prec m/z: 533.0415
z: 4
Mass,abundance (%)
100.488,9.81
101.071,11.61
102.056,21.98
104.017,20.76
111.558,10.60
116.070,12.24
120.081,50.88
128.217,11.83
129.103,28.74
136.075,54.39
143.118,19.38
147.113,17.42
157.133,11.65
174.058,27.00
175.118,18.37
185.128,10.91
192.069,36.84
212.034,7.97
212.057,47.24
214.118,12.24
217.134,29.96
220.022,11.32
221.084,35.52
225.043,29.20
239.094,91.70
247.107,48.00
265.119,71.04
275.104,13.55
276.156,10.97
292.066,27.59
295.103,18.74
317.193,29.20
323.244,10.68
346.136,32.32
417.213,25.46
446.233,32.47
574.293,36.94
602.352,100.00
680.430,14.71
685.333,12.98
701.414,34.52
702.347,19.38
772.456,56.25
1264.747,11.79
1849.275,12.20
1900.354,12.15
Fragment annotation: 175.118 y1 +R | 317.193 y3 +AA | 446.233 y4 +E | 574.293 y5 +Q | 702.347 y6 +Q | 680.430 b6 | 685.333 y6-NH3 | 101.071 imm Q | 102.056 imm E | 120.081 imm F
Leading candidate: KRNPALPFTTSTLQQEAAR 90%
Calculated monoisotopic mass: 2128.1389 Da
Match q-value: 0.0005
Precursor neutral mass: 2128.137 Da

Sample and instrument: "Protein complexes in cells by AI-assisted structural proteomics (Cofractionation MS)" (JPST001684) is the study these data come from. The origin of the sample is Bacillus subtilis subsp. subtilis str. 168. The protease here was trypsin. These spectra were measured on Q Exactive.